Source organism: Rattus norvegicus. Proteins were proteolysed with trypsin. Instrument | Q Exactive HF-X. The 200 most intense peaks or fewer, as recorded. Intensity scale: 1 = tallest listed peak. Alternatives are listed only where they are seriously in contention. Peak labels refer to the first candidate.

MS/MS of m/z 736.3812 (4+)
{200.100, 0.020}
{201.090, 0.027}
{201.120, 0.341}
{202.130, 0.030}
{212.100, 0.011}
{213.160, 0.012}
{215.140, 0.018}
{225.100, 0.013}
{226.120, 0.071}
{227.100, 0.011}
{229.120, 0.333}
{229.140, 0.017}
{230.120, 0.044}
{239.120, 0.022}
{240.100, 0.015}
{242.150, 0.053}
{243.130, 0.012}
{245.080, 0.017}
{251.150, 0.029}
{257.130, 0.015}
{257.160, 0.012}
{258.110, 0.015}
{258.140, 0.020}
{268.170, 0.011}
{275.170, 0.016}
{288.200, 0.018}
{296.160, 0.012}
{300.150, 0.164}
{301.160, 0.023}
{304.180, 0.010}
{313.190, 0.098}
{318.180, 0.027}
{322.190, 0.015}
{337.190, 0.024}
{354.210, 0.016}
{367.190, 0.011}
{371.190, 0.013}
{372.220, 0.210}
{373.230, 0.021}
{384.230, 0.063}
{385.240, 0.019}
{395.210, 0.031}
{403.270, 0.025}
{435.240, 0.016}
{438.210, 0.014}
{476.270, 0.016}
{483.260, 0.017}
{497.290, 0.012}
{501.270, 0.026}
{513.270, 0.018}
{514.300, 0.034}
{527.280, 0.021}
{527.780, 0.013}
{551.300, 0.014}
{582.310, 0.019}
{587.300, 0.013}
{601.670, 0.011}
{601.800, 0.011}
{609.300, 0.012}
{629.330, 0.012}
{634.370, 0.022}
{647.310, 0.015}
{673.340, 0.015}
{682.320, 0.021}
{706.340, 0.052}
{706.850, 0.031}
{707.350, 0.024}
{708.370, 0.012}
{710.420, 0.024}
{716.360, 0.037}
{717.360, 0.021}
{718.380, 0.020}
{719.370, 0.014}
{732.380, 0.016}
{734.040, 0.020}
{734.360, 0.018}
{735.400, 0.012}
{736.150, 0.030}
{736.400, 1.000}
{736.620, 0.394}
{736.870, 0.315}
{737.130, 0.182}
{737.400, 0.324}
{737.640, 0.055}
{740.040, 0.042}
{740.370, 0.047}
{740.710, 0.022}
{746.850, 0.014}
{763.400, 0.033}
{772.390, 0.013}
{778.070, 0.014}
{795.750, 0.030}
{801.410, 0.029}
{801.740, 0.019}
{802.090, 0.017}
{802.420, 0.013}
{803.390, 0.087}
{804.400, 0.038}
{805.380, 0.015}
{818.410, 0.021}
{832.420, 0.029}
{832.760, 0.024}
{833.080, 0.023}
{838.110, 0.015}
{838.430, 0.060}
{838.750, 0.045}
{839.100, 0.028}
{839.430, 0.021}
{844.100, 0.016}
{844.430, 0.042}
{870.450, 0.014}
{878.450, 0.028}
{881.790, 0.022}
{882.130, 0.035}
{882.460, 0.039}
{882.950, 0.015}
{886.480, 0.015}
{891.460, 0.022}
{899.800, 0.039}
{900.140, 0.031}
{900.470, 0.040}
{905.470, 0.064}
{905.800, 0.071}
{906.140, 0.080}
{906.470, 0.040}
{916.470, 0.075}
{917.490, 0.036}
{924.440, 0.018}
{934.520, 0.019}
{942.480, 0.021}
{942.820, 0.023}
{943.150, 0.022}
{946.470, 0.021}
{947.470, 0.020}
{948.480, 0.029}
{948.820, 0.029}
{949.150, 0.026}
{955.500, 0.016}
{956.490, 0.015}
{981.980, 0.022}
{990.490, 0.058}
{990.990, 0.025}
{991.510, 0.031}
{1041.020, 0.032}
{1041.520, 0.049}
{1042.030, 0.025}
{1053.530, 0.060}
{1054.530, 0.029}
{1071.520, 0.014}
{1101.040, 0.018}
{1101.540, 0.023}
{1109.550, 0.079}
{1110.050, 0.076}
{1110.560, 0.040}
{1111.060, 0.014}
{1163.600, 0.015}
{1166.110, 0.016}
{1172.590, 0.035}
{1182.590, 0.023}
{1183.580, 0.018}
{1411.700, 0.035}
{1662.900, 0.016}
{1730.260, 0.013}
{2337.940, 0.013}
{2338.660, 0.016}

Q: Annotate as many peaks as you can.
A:
275.170 → y2
372.220 → y3
501.270 → y4
629.330 → y5
716.360 → y6
803.390 → y7
916.470 → y8
1053.530 → y9
527.280 → y9++
1182.590 → y10
1411.700 → y12
706.340 → y12++
990.490 → y17++
1041.020 → y18++
1109.550 → y19++
740.040 → y19+++
1166.110 → y20++
801.410 → y21+++
844.100 → y22+++
881.790 → y23+++
905.470 → y24+++
948.480 → y25+++
229.120 → b2
300.150 → b3
257.160 → y2-H2O
258.140 → y2-NH3
483.260 → y4-H2O
647.310 → y11-NH3++
818.410 → y14-NH3++
946.470 → y16-NH3++
981.980 → y17-NH3++
1101.040 → y19-NH3++
201.120 → a2
215.140 → internal LT
226.120 → internal PQ
240.100 → internal QE-H2O
242.150 → internal LQ
251.150 → internal IH
258.110 → internal QE
313.190 → internal ALQ
322.190 → internal AIH
438.210 → internal HTAQ
527.780 → y9++ isotope
717.360 → y6 isotope
740.370 → y19+++ isotope
740.710 → y19+++ 2nd isotope
801.740 → y21+++ isotope
804.400 → y7 isotope
844.430 → y22+++ isotope
882.130 → y23+++ isotope
882.460 → y23+++ 2nd isotope
905.800 → y24+++ isotope
906.140 → y24+++ 2nd isotope
906.470 → y24+++ 3rd isotope
948.820 → y25+++ isotope
949.150 → y25+++ 2nd isotope
990.990 → y17++ isotope
1041.520 → y18++ isotope
1042.030 → y18++ 2nd isotope
1054.530 → y9 isotope
1101.540 → y19-NH3++ isotope
1110.050 → y19++ isotope
1110.560 → y19++ 2nd isotope
1111.060 → y19++ 3rd isotope

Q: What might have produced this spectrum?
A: VEALQAIHTAQQQLTQEHLSSQEPQK [99%]

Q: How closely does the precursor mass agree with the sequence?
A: A theoretical m/z of 736.3796 puts the error at +2.1 ppm.